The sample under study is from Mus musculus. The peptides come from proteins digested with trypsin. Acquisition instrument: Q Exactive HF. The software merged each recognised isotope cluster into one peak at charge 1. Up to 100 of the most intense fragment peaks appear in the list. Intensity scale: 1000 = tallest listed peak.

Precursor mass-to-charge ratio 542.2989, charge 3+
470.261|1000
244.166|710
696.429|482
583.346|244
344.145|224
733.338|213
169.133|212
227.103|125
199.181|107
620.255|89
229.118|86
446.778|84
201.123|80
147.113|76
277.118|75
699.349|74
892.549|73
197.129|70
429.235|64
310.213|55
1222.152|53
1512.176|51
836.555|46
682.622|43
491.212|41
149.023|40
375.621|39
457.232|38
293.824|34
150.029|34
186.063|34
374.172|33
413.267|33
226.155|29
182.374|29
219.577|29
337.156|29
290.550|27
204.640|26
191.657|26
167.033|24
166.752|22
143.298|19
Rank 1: LDDIFEPVLIPEPK
Estimated confidence: near certain
Modified residues: none; Error: -0.7 ppm; Backbone bonds with an ion: 9 of 13; Taxon: Mus musculus; Precursor neutral mass: 1623.875 Da
Explained peaks:
mz,ion
147.11,y1
169.13,int. PV-28
197.13,int. PV
201.12,a2
226.16,y2-18
227.10,int. EP
229.12,b2
244.17,y2
277.12,int. FE
310.21,int. PVL
344.15,b3
374.17,int. FEP
429.24,a4
446.78,y8^2+
457.23,b4
470.26,y4
491.21,int. DDIF
583.35,y5
696.43,y6
733.34,b6
892.55,y8